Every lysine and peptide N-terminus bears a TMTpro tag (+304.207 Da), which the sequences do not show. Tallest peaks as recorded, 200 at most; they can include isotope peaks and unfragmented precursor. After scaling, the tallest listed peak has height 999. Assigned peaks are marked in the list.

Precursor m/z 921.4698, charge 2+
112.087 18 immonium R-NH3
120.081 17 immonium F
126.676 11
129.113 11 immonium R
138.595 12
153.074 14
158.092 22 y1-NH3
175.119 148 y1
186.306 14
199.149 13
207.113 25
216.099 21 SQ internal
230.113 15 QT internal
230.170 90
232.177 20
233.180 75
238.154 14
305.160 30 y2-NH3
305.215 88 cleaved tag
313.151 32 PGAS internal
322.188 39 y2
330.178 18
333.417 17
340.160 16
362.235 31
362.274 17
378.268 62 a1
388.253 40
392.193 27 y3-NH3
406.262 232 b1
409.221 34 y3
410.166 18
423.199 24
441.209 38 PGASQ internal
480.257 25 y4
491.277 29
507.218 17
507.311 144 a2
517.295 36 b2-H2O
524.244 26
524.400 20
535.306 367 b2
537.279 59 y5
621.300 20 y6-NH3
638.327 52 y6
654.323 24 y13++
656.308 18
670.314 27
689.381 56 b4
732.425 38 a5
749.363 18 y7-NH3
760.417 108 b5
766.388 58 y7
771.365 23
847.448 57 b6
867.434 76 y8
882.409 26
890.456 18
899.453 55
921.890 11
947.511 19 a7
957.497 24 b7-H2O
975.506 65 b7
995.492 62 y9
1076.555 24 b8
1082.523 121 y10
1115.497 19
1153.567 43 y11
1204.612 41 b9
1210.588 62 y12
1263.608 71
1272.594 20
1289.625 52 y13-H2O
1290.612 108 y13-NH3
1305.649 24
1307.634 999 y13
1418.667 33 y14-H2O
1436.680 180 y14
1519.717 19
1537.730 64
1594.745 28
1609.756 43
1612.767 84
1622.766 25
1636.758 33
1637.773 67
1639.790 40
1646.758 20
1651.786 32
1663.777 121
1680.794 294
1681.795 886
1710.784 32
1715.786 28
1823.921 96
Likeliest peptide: TEPGASQTQTGASFR (99%)
Modifications: only the fixed ones | Molecular formula: C71[13C]7H125N21[15N]2O28 | Mass error: +0.6 ppm | Backbone bonds with an ion: 14 of 14 | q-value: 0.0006 | Organism: Mus musculus | Neutral mass: 1840.925 Da | Peptide ends: one end was not made by the enzyme | Order not shown by the fragments: none

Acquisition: Origin (species): Mus musculus. Sample conditions: strain: C57BL/6J; genotype: wild type; mixed in run: ages 6, 15, 24 and 30 months. Proteolytic enzyme: trypsin. Spectrometer: Orbitrap Fusion Lumos.